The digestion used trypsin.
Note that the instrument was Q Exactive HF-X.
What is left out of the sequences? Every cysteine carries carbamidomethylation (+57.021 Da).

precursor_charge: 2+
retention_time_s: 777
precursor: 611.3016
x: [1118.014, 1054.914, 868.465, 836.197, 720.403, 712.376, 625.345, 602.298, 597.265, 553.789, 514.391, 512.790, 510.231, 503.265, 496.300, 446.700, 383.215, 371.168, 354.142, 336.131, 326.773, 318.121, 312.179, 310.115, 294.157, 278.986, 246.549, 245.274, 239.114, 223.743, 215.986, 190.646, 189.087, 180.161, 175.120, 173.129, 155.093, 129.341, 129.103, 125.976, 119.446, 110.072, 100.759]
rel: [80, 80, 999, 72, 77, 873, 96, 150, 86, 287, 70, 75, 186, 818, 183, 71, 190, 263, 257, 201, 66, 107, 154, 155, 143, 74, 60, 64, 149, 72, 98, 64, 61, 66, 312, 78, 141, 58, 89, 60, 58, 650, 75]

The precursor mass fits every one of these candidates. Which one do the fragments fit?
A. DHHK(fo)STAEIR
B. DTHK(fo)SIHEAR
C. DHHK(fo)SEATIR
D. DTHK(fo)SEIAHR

D, namely DTHK(fo)SEIAHR.

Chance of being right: 0.90
Peak identities: 110.072 immonium H; 175.120 y(1)+; 189.087 a(2)+; 239.114 int. TH; 294.157 int. HK(fo); 312.179 y(2)+; 336.131 b(3)-H2O+; 354.142 b(3)+; 383.215 y(3)+; 496.300 y(4)+; 503.265 y(8)++; 510.231 b(4)+; 553.789 y(9)++; 597.265 b(5)+; 602.298 prec-H2O++; 625.345 y(5)+; 712.376 y(6)+; 868.465 y(7)+